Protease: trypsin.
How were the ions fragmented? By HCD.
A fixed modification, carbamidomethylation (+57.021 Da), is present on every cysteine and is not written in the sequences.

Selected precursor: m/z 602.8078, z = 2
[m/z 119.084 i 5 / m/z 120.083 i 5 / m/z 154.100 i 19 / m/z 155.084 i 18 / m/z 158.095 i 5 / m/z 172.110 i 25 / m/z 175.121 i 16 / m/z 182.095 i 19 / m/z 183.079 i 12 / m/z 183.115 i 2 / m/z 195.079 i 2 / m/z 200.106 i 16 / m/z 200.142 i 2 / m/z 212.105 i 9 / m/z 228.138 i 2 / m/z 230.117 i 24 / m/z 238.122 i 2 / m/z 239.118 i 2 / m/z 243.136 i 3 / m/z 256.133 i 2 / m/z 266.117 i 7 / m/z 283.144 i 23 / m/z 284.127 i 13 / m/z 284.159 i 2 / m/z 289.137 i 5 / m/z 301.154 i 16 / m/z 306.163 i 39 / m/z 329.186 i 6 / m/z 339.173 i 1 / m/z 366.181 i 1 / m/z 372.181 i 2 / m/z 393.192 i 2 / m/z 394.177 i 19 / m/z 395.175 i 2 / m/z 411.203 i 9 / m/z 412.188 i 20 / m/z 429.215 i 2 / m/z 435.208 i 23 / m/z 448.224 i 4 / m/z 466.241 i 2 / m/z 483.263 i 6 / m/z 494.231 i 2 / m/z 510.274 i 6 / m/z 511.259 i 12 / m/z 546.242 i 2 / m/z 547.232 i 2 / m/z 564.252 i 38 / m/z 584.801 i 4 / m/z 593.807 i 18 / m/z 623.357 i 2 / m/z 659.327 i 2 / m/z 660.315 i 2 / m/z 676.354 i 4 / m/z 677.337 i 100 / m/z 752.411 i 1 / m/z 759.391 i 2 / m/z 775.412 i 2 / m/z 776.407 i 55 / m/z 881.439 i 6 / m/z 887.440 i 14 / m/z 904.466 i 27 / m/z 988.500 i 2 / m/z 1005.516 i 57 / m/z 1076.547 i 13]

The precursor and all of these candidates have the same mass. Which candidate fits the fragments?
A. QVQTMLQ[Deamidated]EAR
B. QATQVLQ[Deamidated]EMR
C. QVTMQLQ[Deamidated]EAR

Option B. Compare the matched b and y ions: 3 for A, 13 for B and 4 for C.

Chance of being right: 0.99
Peak annotations: y(1) +R at 175.121; y(2) +M at 306.163; y(3) +E at 435.208; y(4) +Q[Deamidated] at 564.252; y(5) +L at 677.337; y(5)^2 at 339.173; y(6) +V at 776.407; y(7) +Q at 904.466; y(8) +T at 1005.516; y(9) +A at 1076.547; b(2) +QA at 200.106; b(3) +T at 301.154; b(4) +Q at 429.215; y(1)-NH3 at 158.095; y(2)-NH3 at 289.137; y(4)-H2O at 546.242; y(5)-H2O at 659.327; y(5)-NH3 at 660.315; y(7)-NH3 at 887.440; b(2)-H2O at 182.095; b(2)-NH3 at 183.079; b(3)-H2O at 283.144; b(3)-NH3 at 284.127; b(4)-H2O at 411.203; b(4)-NH3 at 412.188; b(5)-H2O at 510.274; b(5)-NH3 at 511.259; b(6)-H2O at 623.357; b(8)-H2O at 881.439; a(2) at 172.110; parent-H2O^2 at 593.807; internal-QV-CO at 200.142; internal-TQ-H2O at 212.105; internal-QV at 228.138; internal-TQ at 230.117; internal-LQ[Deamidated] at 243.136; internal-TQV at 329.186; internal-LQ[Deamidated]E at 372.181